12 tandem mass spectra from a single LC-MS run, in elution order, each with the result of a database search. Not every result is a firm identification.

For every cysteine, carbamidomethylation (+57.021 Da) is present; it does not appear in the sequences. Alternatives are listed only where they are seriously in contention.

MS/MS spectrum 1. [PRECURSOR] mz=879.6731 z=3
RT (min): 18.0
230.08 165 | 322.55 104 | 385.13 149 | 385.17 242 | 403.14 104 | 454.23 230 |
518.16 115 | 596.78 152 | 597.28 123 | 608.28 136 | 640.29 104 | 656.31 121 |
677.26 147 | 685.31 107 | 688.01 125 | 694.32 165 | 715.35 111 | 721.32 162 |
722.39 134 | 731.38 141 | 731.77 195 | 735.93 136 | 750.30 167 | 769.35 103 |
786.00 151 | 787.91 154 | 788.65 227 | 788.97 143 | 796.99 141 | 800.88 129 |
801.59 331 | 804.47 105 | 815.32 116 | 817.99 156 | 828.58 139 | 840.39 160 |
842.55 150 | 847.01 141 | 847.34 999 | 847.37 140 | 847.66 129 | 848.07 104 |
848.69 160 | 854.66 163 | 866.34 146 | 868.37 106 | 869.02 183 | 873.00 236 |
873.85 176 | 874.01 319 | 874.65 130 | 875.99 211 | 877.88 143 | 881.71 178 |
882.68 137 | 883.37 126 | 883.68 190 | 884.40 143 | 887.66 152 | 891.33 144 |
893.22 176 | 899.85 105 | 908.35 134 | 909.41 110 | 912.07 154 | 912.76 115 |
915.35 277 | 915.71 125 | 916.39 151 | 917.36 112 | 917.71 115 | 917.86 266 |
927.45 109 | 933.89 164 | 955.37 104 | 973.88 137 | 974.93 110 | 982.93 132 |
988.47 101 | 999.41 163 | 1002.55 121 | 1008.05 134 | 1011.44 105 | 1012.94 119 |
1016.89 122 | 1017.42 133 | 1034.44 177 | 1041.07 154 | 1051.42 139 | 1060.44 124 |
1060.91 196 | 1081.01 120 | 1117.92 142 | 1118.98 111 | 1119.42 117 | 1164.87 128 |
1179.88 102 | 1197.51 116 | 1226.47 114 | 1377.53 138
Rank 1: DASEDSAQSGS(ph)EGGSGHASAHYMYR
Confidence: unlikely, 35%
Alternatives: DASEDSAQSGSEGGSGHAS(ph)AHYMYR [unlikely, 25%]; DASEDSAQS(ph)GSEGGSGHASAHYMYR [unlikely, 25%]
Same sequence; the site is what is uncertain.
What each peak is (best match):
y5: 769.35
y5^2+: 385.17
y6: 840.39
y10^2+: 596.78
y11^2+: 640.29
y16^2+: 873.85
y17^2+: 917.36
y19^2+: 1016.89
y20^2+: 1060.44
y21^2+: 1117.92
b4: 403.14
b5: 518.16
b9: 891.33
y7-H2O: 909.41
y17-H3PO4^2+: 868.37
y17-H2O^2+: 908.35
y20-H3PO4^2+: 1011.44
y20-H2O^2+: 1051.42
b4-H2O: 385.13
prec-H3PO4^3+: 847.01
prec-NH3^3+: 874.01

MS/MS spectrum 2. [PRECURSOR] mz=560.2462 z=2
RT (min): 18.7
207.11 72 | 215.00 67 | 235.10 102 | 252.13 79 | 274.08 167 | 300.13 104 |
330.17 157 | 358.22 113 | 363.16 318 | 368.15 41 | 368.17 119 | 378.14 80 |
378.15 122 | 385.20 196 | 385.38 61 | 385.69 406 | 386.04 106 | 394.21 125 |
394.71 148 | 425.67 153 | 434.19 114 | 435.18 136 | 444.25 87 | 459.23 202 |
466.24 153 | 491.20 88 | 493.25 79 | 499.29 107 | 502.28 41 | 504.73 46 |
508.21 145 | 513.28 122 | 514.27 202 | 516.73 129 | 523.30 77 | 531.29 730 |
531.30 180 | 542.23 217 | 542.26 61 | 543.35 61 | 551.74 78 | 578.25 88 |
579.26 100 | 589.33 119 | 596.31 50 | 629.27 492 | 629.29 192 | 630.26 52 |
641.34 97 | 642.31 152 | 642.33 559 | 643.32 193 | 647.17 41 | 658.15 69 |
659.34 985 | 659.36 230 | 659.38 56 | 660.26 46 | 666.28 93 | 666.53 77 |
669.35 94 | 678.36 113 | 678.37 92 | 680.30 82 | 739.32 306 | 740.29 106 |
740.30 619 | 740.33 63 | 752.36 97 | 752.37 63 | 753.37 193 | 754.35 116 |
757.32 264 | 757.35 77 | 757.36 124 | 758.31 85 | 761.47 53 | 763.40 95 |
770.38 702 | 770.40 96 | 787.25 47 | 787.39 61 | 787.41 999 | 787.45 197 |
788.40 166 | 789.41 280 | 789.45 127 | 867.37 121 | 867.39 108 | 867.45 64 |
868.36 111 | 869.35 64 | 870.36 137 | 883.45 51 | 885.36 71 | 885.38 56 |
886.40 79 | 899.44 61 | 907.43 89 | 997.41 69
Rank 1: SFQQSSLS(ph)R
Confidence: likely, 70%
Alternatives: SFQQSS(ph)LSR [unlikely, 25%]
Same sequence; the site is what is uncertain.
What each peak is (best match):
y4: 542.23
y5: 629.27
y6: 757.32
y7: 885.38
y8^2+: 516.73
b2: 235.10
b3: 363.16
b5: 578.25
y4-H3PO4: 444.25
y5-H3PO4: 531.29
y6-H3PO4: 659.34
y6-H2O: 739.32
y6-NH3: 740.30
y6-H3PO4^2+: 330.17
y7-H3PO4: 787.41
y7-H2O: 867.37
y7-NH3: 868.36
y7-H3PO4^2+: 394.21
y7-H2O^2+: 434.19
y8-NH3^2+: 508.21
a2: 207.11
prec-NH3^2+: 551.74

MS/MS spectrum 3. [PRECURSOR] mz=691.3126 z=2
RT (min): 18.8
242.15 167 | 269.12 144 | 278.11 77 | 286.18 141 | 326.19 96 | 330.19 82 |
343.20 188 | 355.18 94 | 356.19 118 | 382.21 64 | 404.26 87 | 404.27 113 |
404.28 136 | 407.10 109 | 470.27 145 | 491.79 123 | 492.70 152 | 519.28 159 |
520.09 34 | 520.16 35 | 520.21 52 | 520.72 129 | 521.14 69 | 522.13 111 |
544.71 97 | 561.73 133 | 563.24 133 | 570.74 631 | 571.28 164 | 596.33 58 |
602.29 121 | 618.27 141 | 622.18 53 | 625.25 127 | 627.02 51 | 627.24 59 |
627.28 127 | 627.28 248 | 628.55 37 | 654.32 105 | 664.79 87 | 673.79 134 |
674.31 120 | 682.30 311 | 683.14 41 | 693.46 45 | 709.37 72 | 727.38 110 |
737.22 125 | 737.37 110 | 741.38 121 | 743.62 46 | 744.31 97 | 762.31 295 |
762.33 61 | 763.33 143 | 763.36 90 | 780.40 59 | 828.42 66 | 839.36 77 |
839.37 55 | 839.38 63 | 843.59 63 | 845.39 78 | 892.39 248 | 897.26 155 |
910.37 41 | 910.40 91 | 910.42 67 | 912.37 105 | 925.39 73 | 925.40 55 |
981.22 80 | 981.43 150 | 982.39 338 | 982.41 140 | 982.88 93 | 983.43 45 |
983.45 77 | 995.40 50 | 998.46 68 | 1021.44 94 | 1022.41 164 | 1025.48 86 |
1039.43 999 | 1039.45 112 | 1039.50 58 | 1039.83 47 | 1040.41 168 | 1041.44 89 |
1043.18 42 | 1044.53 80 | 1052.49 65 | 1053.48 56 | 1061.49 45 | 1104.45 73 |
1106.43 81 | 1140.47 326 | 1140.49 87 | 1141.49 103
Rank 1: GALTGGYY(ph)DTRK
Confidence: confident, 98%
Alternatives: none
What each peak is:
y3: 404.26
y4: 519.28
y5: 762.31
y6: 925.39
y7: 982.39
y8: 1039.43
y8^2+: 520.21
y9: 1140.47
y9^2+: 570.74
y10^2+: 627.28
b3: 242.15
b4: 343.20
b11^2+: 618.27
y2-NH3: 286.18
y5-H2O: 744.31
y8-NH3: 1022.41
y9-H2O^2+: 561.73
b5-H2O: 382.21
b7-H2O: 602.29
prec-H2O^2+: 682.30
int GGY: 278.11
int GGYY(ph): 521.14

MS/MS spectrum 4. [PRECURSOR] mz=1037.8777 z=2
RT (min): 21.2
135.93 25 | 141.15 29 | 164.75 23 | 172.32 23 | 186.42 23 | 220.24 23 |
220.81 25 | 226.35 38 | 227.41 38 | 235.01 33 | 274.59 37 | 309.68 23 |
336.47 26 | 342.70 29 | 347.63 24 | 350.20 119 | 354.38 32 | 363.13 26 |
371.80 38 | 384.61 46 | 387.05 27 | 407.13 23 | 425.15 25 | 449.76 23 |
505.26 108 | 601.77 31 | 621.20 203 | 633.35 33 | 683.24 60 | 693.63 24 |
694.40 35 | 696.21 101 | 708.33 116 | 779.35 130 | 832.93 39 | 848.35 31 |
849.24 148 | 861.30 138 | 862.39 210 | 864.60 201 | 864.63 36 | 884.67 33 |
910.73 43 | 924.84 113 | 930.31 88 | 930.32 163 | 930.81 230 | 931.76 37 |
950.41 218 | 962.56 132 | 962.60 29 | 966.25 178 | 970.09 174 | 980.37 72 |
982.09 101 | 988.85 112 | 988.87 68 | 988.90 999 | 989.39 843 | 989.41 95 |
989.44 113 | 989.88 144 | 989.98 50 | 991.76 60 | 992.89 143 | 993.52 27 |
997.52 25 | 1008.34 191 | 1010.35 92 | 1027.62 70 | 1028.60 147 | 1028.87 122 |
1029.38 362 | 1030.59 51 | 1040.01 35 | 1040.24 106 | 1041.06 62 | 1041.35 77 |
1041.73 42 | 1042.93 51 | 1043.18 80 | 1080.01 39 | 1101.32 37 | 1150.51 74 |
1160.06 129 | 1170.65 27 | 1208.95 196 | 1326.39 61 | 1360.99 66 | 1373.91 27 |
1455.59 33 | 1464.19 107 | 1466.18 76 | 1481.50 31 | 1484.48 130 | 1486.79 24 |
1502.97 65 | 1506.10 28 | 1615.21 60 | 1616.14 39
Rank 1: KSPSS(ph)DS(ph)WTCADTSTER
Confidence: unlikely, 15%
Alternatives: KSPS(ph)S(ph)DSWTCADTSTER [unlikely, 15%]; KS(ph)PSS(ph)DSWTCADTSTER [unlikely, 15%]; KS(ph)PSSDS(ph)WTCADTSTER [unlikely, 15%]
Same sequence; the site is what is uncertain.
What each peak is (best match):
y6: 708.33
y7: 779.35
y15^2+: 930.32
b7: 849.24
y16-H3PO4^2+: 924.84
prec-H3PO4^2+: 988.90
prec-H2O^2+: 1028.87
prec-NH3^2+: 1029.38
y15^2+ iso1: 930.81

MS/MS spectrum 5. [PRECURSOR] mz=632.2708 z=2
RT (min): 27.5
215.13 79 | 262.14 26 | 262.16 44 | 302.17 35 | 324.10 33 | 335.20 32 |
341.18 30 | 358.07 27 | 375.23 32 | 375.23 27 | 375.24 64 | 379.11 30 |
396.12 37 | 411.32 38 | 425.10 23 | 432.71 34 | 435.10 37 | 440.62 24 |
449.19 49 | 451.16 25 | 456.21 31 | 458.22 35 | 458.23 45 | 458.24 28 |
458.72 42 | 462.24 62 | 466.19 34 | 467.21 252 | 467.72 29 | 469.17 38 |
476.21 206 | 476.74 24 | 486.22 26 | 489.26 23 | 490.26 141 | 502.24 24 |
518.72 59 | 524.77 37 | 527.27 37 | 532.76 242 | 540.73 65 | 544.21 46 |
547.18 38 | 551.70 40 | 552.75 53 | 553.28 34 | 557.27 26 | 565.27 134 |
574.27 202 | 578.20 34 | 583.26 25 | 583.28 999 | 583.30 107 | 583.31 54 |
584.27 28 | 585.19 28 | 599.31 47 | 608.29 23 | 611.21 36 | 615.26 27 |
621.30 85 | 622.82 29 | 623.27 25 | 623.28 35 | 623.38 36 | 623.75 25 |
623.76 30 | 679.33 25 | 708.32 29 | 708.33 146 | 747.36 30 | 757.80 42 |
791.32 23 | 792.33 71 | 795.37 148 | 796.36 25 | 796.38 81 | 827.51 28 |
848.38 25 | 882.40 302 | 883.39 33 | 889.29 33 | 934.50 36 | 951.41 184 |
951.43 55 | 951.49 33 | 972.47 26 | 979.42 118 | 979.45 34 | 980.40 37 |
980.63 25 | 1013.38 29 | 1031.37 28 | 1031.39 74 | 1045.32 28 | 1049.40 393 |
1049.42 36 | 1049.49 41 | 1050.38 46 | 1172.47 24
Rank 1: TLS(ph)SSSMDLSR
Confidence: probable, 95%
Alternatives: none
What each peak is:
y3: 375.23
y4: 490.26
y5: 621.30
y6: 708.33
y7: 795.37
y8: 882.40
y9: 1049.40
b4: 469.17
b8: 889.29
y9-H3PO4: 951.41
y9-H2O: 1031.39
y9-H3PO4^2+: 476.21
y10-H3PO4^2+: 532.76
b4-H2O: 451.16
b5-H3PO4: 458.23
b8-H3PO4: 791.32
prec-H3PO4^2+: 583.28
prec-H2O^2+: 623.27
prec-NH3^2+: 623.75

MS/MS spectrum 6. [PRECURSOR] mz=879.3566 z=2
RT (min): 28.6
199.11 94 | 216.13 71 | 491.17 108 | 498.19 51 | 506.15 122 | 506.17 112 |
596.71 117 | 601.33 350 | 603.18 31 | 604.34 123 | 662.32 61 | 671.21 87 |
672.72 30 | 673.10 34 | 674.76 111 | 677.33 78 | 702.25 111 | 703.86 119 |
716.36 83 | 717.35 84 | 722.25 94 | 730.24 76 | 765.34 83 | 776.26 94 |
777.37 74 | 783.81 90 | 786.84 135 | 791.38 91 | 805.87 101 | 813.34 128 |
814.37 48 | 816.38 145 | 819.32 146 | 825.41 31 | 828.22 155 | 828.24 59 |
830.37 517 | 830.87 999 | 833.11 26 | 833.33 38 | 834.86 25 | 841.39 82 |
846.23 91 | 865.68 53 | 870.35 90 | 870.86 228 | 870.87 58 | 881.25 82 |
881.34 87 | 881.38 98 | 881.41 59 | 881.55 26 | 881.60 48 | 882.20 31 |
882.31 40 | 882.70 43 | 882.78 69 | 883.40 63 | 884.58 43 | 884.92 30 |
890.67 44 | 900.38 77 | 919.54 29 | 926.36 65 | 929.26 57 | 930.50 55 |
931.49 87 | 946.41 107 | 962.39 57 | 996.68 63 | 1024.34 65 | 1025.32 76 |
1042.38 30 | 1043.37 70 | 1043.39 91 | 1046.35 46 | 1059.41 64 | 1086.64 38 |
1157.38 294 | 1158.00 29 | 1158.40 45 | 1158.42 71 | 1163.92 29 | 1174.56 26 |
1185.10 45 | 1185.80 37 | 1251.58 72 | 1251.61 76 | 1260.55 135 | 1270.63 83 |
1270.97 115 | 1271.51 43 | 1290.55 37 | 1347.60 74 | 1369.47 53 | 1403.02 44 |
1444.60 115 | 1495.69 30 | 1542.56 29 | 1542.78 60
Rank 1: SKS(ph)DSY(ph)TLDPDTLR
Confidence: probable, 90%
Alternatives: SKS(ph)DS(ph)YTLDPDTLR [unlikely, 5%]
Same sequence; the site is what is uncertain.
What each peak is (best match):
y5: 601.33
y6: 716.36
y8: 930.50
y10: 1260.55
y12: 1542.56
b2: 216.13
b6: 828.22
b7: 929.26
b9: 1157.38
b11: 1369.47
y12-H3PO4: 1444.60
y13-H3PO4^2+: 786.84
b2-NH3: 199.11
b6-H3PO4: 730.24
b8-H2O: 1024.34
b8-NH3: 1025.32
b9-H3PO4: 1059.41
b11-H3PO4: 1271.51
prec-H3PO4^2+: 830.37
prec-H2O^2+: 870.35
prec-NH3^2+: 870.86
prec-H3PO4^2+ iso1: 830.87

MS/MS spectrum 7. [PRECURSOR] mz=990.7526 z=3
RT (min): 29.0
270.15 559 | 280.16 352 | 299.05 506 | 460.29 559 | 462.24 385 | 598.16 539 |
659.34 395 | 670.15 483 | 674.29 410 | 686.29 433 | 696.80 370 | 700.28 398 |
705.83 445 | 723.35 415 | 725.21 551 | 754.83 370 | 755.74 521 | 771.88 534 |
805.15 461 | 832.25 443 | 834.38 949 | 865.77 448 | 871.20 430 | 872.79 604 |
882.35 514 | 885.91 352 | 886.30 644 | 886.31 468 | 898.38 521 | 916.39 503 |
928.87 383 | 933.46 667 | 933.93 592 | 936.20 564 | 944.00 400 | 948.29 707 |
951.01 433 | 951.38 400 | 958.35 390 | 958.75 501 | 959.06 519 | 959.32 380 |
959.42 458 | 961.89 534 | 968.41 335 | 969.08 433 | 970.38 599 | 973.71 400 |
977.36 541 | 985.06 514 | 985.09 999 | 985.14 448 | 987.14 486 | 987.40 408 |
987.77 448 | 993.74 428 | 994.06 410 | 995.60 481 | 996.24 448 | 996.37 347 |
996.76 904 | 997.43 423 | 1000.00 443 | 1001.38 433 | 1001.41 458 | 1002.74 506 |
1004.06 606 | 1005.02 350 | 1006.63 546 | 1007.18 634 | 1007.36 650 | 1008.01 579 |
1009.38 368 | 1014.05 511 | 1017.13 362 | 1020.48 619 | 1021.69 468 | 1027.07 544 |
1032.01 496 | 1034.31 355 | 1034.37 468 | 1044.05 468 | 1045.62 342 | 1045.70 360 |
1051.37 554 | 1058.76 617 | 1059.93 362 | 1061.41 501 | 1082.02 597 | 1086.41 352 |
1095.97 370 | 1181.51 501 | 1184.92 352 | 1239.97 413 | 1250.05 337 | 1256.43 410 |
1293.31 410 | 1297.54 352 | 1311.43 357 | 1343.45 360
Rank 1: S(ph)PISDNSGCDAPGNSNPSLSVPSSAESEK
Confidence: possible, 45%
Alternatives: SPISDNS(ph)GCDAPGNSNPSLSVPSSAESEK [unlikely, 5%]
Same sequence; the site is what is uncertain.
What each peak is (best match):
y8: 834.38
y9: 933.46
y10: 1020.48
y13^2+: 659.34
b3-H3PO4: 280.16
b11-H3PO4: 1086.41
prec-NH3^3+: 985.06

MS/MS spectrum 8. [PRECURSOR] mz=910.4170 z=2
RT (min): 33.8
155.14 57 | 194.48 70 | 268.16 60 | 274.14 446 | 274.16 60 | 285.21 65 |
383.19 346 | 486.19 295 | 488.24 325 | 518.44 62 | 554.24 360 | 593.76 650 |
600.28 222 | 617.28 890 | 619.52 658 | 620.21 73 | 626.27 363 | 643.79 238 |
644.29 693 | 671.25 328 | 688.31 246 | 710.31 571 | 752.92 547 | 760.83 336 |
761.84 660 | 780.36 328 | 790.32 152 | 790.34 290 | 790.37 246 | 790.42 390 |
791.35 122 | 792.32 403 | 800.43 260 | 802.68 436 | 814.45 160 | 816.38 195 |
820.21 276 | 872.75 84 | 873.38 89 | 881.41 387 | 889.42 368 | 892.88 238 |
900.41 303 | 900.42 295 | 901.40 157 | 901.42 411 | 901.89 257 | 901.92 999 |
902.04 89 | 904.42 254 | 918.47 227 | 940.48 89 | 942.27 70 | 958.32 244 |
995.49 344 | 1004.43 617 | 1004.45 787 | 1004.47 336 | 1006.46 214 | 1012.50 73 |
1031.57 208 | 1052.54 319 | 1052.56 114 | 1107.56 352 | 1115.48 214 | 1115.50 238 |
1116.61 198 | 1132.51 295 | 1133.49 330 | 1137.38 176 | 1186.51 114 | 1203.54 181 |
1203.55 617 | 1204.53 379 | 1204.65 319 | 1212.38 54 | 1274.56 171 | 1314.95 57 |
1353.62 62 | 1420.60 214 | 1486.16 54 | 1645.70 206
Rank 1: EGITDTAQTIY(ph)ETAAR
Confidence: probable, 90%
Alternatives: none
What each peak is:
y6: 790.32
y8: 1004.45
y9: 1132.51
y10: 1203.54
y12^2+: 710.31
y13^2+: 760.83
b6: 617.28
b7: 688.31
b8: 816.38
b15: 1645.70
y9-NH3: 1115.48
y10-NH3: 1186.51
y10-NH3^2+: 593.76
y11-H2O^2+: 643.79
y11-NH3^2+: 644.29
b4-H2O: 383.19
b10-H2O: 1012.50
prec-H2O^2+: 901.40
prec-NH3^2+: 901.89

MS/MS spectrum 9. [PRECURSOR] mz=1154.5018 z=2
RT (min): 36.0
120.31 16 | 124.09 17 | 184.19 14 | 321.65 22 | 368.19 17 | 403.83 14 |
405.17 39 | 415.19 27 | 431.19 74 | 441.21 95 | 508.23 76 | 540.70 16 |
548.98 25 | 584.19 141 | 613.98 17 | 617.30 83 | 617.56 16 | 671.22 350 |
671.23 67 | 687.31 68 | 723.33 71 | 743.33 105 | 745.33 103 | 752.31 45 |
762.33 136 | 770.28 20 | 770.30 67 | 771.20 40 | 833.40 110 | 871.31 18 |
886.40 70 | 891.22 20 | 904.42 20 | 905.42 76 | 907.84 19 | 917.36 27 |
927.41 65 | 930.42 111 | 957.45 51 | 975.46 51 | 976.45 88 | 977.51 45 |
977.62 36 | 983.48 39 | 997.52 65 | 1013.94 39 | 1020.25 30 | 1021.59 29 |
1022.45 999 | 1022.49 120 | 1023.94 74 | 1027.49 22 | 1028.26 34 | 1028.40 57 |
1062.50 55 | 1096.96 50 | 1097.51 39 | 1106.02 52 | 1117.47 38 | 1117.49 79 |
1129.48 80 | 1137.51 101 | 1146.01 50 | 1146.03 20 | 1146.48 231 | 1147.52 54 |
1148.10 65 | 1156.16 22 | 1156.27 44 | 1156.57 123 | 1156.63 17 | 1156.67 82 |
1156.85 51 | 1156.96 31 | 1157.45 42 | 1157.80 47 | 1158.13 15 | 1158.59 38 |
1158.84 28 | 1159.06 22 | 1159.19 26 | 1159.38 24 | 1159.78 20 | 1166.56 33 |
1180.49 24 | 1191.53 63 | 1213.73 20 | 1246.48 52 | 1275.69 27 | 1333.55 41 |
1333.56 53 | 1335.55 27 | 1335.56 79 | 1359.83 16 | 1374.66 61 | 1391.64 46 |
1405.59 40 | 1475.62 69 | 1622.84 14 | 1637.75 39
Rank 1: YTPSGQAGAAASESLFVSNHAY(ph)
Confidence: confident, 98%
Alternatives: none
What each peak is:
y4: 584.19
y5: 671.22
y6: 770.28
y7: 917.36
y9: 1117.47
y11: 1333.55
y13: 1475.62
y18^2+: 930.42
y20^2+: 1022.45
b8: 762.33
b10: 904.42
b11: 975.46
b12: 1062.50
b13: 1191.53
b15: 1391.64
b17: 1637.75
y20-NH3^2+: 1013.94
b4-H2O: 431.19
b7-H2O: 687.31
b8-NH3: 745.33
b10-H2O: 886.40
b11-H2O: 957.45

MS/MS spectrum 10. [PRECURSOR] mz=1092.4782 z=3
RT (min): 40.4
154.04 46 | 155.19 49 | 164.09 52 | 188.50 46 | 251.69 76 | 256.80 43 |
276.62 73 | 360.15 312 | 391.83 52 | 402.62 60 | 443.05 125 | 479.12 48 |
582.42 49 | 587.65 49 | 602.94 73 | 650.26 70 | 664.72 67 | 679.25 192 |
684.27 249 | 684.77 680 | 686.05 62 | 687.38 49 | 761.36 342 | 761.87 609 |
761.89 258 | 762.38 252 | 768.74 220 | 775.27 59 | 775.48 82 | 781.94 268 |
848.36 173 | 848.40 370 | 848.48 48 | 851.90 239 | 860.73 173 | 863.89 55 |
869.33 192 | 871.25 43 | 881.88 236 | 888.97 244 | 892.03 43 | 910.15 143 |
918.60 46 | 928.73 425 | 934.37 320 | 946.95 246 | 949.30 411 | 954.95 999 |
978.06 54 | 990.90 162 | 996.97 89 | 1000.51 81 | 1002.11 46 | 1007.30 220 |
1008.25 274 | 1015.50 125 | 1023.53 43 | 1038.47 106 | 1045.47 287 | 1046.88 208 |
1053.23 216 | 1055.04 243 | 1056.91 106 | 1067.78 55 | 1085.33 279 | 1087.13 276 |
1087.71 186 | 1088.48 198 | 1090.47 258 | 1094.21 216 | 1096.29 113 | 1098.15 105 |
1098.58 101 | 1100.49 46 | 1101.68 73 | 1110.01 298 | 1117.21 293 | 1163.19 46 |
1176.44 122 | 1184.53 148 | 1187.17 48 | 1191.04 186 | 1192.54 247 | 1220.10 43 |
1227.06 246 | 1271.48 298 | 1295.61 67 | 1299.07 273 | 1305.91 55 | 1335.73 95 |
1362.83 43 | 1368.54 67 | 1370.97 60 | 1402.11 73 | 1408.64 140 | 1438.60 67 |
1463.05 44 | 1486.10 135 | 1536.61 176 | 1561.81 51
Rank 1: DIDHETVVEEQIIGENSPPDYSEY(ph)MTGK
Confidence: probable, 85%
Alternatives: none
What each peak is:
y5: 679.25
y11^2+: 684.27
y16^2+: 934.37
y17^2+: 990.90
b9: 1038.47
b12: 1408.64
b13^2+: 761.36
b17^2+: 954.95
b21^2+: 1191.04
b23^2+: 1299.07
b25^2+: 1486.10
b26^2+: 1536.61
y15-NH3^2+: 869.33
b20-H2O^2+: 1100.49

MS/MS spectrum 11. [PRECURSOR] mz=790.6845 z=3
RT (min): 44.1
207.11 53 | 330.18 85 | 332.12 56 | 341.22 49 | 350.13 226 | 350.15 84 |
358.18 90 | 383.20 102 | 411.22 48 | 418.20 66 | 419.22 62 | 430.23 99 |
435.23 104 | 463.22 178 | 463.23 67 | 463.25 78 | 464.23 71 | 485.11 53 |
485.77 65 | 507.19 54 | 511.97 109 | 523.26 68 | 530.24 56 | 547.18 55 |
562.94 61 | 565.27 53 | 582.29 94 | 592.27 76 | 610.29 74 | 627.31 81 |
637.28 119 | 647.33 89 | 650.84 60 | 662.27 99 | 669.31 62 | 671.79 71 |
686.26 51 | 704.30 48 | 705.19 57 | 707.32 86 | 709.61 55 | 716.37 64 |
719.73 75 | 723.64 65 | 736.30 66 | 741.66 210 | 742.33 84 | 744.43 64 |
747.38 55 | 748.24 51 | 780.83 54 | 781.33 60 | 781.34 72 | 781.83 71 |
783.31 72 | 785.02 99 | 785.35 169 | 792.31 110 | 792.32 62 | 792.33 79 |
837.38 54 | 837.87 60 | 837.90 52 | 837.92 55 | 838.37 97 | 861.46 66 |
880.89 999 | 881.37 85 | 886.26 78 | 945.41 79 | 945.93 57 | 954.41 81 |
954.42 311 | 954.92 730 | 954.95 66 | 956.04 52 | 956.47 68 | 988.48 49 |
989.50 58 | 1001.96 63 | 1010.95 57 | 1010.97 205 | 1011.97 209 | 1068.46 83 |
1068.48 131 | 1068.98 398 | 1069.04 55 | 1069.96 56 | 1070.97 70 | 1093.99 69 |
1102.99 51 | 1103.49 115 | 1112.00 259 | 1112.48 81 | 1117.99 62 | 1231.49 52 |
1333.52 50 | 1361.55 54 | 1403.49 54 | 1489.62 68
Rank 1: FSDLFSLAEEY(ph)EDSSTKPPK
Confidence: confident, 99%
Alternatives: none
What each peak is:
y3: 341.22
y7: 744.43
y8^2+: 430.23
y12: 1489.62
y13^2+: 780.83
y14^2+: 837.38
y15^2+: 880.89
y16^2+: 954.42
y17^2+: 1010.97
y18^2+: 1068.48
y19^2+: 1112.00
b3: 350.13
b4: 463.22
b5: 610.29
b19^2+: 1112.48
y11-H2O^2+: 671.79
y12-H2O^2+: 736.30
y16-H2O^2+: 945.41
y16-NH3^2+: 945.93
y17-H2O^2+: 1001.96
y19-H2O^2+: 1102.99
y19-NH3^2+: 1103.49
b5-H2O: 592.27
a2: 207.11
a4: 435.23
a5: 582.29
prec-NH3^3+: 785.02
y13^2+ iso1: 781.33
y13^2+ iso2: 781.83
prec-NH3^3+ iso1: 785.35

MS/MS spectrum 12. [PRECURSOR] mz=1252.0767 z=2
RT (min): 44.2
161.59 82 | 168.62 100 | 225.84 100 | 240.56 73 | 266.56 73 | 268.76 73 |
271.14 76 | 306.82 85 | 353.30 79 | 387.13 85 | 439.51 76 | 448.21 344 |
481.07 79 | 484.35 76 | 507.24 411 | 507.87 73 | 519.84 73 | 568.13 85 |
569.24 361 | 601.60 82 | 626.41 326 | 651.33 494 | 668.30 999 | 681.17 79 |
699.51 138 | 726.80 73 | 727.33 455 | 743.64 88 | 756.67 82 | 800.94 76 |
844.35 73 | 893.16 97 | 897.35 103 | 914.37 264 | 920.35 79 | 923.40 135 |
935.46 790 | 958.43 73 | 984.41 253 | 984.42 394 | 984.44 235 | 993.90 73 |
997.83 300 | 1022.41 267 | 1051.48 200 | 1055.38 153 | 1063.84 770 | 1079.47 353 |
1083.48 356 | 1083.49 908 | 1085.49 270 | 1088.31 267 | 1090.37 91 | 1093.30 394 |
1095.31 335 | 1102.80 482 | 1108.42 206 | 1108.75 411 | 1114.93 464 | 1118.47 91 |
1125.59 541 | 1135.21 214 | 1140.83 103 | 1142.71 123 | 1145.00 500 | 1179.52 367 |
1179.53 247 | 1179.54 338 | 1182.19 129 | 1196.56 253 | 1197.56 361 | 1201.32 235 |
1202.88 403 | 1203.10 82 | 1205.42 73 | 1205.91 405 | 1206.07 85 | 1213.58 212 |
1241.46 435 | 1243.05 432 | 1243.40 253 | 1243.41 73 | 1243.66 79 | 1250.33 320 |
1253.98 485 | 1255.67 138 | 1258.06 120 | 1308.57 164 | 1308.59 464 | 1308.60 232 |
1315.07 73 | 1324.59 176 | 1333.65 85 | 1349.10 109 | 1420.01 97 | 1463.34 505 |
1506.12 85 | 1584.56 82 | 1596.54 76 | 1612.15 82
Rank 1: AVY(ph)VVDDAAVLGAEDPAVYGDSAR
Confidence: probable, 90%
Alternatives: none
What each peak is:
y4: 448.21
y6: 668.30
y9: 935.46
y11: 1179.53
b9: 984.41
b10: 1083.48
b11: 1196.56
b13: 1324.59
prec-H3PO4^2+: 1203.10
prec-H2O^2+: 1243.05
b11 iso1: 1197.56

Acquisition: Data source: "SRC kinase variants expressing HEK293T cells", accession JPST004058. Derived from Homo sapiens. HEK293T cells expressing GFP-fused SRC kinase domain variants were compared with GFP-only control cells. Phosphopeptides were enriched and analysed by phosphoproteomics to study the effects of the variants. Sample conditions: strain: HEK293T; material: cell lysate; extract: TiO2 phosphopeptide enrichment. Digestion protease: trypsin.